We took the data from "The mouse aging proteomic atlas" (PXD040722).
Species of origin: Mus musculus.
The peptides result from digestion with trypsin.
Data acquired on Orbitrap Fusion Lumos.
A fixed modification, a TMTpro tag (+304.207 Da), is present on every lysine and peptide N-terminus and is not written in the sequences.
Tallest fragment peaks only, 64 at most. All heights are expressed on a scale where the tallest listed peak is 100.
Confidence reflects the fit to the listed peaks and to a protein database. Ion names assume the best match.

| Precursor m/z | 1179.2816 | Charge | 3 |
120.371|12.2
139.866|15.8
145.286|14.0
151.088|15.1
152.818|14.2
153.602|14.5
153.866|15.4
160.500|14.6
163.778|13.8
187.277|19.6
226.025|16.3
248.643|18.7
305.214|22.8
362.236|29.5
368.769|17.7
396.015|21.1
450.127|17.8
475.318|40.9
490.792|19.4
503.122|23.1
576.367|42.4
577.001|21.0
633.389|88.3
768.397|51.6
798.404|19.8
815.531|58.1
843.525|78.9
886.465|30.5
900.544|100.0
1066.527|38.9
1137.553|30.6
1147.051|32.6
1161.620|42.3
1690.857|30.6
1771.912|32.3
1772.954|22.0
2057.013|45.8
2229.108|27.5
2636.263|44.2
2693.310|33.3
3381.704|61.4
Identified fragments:
y8: 768.397
y16: 1771.912
y16++: 886.465
y19: 2057.013
y26: 2636.263
y27: 2693.310
b1: 362.236
b2: 475.318
b3: 576.367
b4: 633.389
b6: 843.525
b7: 900.544
a6: 815.531
intact tag: 305.214
Proposed sequence: GLTGPIGPP[Oxidation]GP[Oxidation]AGAP[Oxidation]GDKGEAGP[Oxidation]SGPP[Oxidation]GPTGAR (15%); else GLTGPIGP[Oxidation]P[Oxidation]GPAGAP[Oxidation]GDKGEAGP[Oxidation]SGPP[Oxidation]GPTGAR (15%); else anything else (70%)
Too few site-determining ions to place the modification firmly.